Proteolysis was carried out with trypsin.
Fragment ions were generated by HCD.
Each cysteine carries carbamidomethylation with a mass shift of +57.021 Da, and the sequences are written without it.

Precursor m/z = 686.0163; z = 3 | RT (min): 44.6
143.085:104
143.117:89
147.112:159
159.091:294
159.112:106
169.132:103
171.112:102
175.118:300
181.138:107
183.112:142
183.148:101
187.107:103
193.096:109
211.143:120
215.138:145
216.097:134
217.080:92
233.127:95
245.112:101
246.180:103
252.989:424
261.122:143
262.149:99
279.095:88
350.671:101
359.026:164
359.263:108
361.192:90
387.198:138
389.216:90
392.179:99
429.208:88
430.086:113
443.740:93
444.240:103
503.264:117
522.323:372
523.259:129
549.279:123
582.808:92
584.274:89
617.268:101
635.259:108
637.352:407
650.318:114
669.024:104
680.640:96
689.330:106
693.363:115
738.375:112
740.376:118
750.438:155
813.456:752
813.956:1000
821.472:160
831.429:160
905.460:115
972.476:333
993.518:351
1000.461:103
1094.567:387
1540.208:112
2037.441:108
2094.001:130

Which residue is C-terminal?
Lysine, written K.

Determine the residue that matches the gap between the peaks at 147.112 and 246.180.
The match is valine (V): gap 99.068, residue mass 99.068.

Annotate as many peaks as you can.
y5 = 637.352, y10 = 1094.567, y4 = 522.323, y9 = 993.518, y7 = 821.472, b8 = 831.429, y1 = 147.112, y6 = 750.438, b10-H2O++ = 523.259, b2 = 211.143, y3 = 359.263, y2 = 246.180, a2 = 183.148, internal-IDY = 392.179, internal-PYK = 389.216

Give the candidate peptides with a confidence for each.
IPYKGGNTMTGDAIDYLVK 0.99

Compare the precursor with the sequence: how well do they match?
The error is -3.7 ppm relative to the theoretical m/z of 686.0188.

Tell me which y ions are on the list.
y1, y2, y3, y4, y5, y6, y7, y9 and y10.